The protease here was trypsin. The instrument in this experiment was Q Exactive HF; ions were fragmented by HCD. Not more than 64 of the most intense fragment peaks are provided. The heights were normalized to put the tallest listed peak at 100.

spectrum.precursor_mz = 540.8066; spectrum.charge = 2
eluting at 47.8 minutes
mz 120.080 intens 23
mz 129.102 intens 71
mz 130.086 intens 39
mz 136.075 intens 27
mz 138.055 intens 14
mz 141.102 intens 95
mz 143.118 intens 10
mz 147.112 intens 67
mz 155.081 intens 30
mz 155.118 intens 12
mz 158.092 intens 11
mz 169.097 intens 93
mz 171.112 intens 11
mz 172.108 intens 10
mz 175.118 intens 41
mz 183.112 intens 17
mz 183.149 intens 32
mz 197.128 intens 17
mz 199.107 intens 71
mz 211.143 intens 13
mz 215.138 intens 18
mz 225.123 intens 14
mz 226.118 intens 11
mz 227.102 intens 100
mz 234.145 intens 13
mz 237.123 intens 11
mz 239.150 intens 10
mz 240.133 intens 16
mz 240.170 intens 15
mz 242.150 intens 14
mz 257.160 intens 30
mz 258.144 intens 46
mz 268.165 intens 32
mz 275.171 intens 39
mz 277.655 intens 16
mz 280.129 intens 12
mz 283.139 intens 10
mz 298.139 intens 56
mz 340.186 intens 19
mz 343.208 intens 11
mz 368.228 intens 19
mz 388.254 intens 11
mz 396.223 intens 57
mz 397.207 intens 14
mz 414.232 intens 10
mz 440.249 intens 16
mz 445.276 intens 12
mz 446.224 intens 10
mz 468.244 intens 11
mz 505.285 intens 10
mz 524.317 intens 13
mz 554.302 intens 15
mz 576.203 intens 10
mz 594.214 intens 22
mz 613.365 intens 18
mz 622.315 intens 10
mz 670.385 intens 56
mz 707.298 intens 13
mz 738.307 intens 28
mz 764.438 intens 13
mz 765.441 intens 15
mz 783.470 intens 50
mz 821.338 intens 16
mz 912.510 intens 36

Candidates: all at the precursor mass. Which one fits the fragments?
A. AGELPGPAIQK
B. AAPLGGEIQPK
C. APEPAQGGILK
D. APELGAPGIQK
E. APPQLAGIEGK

D, i.e. APELGAPGIQK.

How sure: 0.99
Ion assignments:
| m/z | ion |
|---|---|
| 141.102 | a2 |
| 169.097 | b2 |
| 129.102 | y1-H2O |
| 147.112 | y1 |
| 396.223 | int(PGIQ) |
| 670.385 | y7 |
| 298.139 | b3 |
| 783.470 | y8 |
| 258.144 | y2-NH3 |
| 130.086 | y1-NH3 |
| 275.171 | y2 |
| 912.510 | y9 |
| 268.165 | int(PGI) |
| 257.160 | y2-H2O |
| 340.186 | int(PEL) |
| 613.365 | y6 |
| 440.249 | a5 |
| 397.207 | int(PELG) |
| 242.150 | int(LGA) |
| 445.276 | y4 |
| 280.129 | b3-H2O |
| 468.244 | b5 |
| 226.118 | int(GAP) |
| 388.254 | y3 |
| 283.139 | int(GAPG) |
| 505.285 | y10^2 |